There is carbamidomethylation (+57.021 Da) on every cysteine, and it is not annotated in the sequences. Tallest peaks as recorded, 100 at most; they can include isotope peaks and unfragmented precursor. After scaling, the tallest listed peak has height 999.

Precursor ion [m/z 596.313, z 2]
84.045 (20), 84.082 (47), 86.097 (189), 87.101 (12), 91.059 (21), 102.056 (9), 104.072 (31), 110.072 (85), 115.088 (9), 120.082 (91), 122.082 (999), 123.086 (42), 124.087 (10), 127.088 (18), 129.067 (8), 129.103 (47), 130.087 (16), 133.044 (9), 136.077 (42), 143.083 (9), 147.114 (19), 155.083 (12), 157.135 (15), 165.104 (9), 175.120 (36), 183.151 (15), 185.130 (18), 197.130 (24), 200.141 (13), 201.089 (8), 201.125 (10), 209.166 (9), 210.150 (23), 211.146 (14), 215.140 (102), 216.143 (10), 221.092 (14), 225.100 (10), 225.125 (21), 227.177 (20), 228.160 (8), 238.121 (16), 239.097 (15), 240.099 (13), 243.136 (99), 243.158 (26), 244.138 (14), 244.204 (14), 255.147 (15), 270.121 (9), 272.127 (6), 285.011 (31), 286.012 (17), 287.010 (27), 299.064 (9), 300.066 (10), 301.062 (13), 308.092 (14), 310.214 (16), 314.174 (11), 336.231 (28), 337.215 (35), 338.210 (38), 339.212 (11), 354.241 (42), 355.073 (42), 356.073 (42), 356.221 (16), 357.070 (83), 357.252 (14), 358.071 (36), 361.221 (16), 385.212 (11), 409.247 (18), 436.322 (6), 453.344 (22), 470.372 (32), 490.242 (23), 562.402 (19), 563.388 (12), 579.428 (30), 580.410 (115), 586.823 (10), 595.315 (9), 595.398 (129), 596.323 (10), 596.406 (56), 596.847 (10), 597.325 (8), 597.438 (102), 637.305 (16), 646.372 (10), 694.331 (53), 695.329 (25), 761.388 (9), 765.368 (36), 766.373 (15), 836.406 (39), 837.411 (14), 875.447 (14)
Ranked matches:
1. ELIAAGFSNNR, 99%
Backbone bonds with an ion: 7 of 10
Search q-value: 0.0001
Order not fixed by the main ion series: E1-L2, S8-N10
Fragment ions: immonium E-18 = 84.045 | immonium L/I = 86.097 | immonium L/I M+1 = 87.101 | a1 = 102.056 | immonium F = 120.082 | y1 = 175.120 | a2 = 215.140 | a2 M+1 = 216.143 | b2-18 = 225.125 | b2 = 243.136 | b2 M+1 = 244.138 | b3-18 = 338.210 | b3-18 M+1 = 339.212 | b3 = 356.221 | b4-18 = 409.247 | y4 = 490.242 | y5 = 637.305 | y6 = 694.331 | y6 M+1 = 695.329 | y7 = 765.368 | y7 M+1 = 766.373 | y8 = 836.406 | y8 M+1 = 837.411

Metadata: Organisms in this study: Ixodes scapularis and Oryctolagus cuniculus. The sample: extract: urea protein extract, trypsin digest. Enzyme: trypsin. Analysis was carried out on Q Exactive HF.